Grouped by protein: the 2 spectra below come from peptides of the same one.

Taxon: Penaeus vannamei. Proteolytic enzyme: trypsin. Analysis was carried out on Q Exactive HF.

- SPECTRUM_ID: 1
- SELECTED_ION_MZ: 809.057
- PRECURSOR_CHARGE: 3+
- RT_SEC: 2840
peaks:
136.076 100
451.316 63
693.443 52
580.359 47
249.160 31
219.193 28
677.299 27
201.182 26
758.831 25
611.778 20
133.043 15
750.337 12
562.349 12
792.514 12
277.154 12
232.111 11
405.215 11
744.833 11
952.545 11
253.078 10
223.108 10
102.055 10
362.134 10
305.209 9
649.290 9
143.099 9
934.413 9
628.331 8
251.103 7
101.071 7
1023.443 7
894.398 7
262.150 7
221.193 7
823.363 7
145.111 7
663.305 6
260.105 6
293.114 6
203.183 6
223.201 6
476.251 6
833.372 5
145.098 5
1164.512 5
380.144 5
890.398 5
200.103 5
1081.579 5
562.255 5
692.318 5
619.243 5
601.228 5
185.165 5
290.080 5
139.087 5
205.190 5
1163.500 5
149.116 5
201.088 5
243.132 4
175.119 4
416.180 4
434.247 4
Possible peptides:
  YIQATDMAEASYEC(cam)VLEK(itraq8): secure
Fragment annotation:
| m/z | ion |
|---|---|
| 101.071 | immonium Q |
| 102.055 | immonium E |
| 133.043 | immonium C(cam) |
| 136.076 | immonium Y |
| 200.103 | internal QA |
| 201.088 | internal AE |
| 223.108 | internal SY-CO |
| 232.111 | internal C(cam)V-CO |
| 243.132 | internal LE |
| 249.160 | a2 |
| 251.103 | internal SY |
| 260.105 | internal C(cam)V |
| 277.154 | b2 |
| 290.080 | internal EC(cam) |
| 293.114 | internal YE |
| 362.134 | internal SYE-H2O |
| 380.144 | internal SYE |
| 405.215 | b3 |
| 451.316 | y1 |
| 476.251 | b4 |
| 562.349 | y2-H2O |
| 580.359 | y2 |
| 692.318 | b6 |
| 693.443 | y3 |
| 792.514 | y4 |
| 823.363 | b7 |
| 894.398 | b8 |
| 952.545 | y5 |
| 1023.443 | b9 |
| 1081.579 | y6 |
| 1163.500 | b11-H2O |
| 1164.512 | b11-H2O isotope |

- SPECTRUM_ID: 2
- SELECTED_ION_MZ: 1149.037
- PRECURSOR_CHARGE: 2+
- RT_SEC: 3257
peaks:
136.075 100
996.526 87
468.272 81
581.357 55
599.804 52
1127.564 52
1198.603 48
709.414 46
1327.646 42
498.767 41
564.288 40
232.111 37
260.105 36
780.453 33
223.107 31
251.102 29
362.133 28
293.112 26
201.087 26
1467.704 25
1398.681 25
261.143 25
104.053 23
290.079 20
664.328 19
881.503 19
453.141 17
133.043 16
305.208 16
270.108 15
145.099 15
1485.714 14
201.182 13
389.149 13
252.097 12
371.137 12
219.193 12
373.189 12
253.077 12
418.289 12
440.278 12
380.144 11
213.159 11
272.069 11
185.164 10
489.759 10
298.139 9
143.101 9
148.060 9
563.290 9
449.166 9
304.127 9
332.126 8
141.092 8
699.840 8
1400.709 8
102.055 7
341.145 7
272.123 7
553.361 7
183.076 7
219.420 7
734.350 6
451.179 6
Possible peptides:
  (itraq8)-YIQATDMAEASYEC(cam)VLE: secure
Fragment annotation:
| m/z | ion |
|---|---|
| 102.055 | immonium E |
| 104.053 | immonium M |
| 133.043 | immonium C(cam) |
| 136.075 | immonium Y |
| 148.060 | y1 |
| 183.076 | internal AE-H2O |
| 185.164 | internal VL-CO |
| 201.087 | internal AE |
| 213.159 | internal VL |
| 223.107 | internal SY-CO |
| 232.111 | internal C(cam)V-CO |
| 251.102 | internal SY |
| 260.105 | internal C(cam)V |
| 261.143 | y2 |
| 272.069 | internal EC(cam)-H2O |
| 272.123 | internal AEA |
| 290.079 | internal EC(cam) |
| 293.112 | internal YE |
| 332.126 | internal MAE |
| 362.133 | internal SYE-H2O |
| 371.137 | internal EC(cam)V-H2O |
| 373.189 | internal C(cam)VL |
| 380.144 | internal SYE |
| 389.149 | internal EC(cam)V |
| 440.278 | a1 |
| 451.179 | internal EASY |
| 453.141 | internal YEC(cam) |
| 468.272 | b1 |
| 553.361 | a2 |
| 581.357 | b2 |
| 709.414 | b3 |
| 780.453 | b4 |
| 881.503 | b5 |
| 996.526 | b6 |
| 1127.564 | b7 |
| 1198.603 | b8 |
| 1327.646 | b9 |
| 1398.681 | b10 |
| 1467.704 | b11-H2O |
| 1485.714 | b11 |

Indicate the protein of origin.
Cofilin/actin-depolymerizing factor (C7M84_014722, A0A3R7Q305).

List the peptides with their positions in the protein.
YIQATDMAEASYECVLE (124-140), YIQATDMAEASYECVLEK (124-141).

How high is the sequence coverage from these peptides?
12% (18 of 148 residues).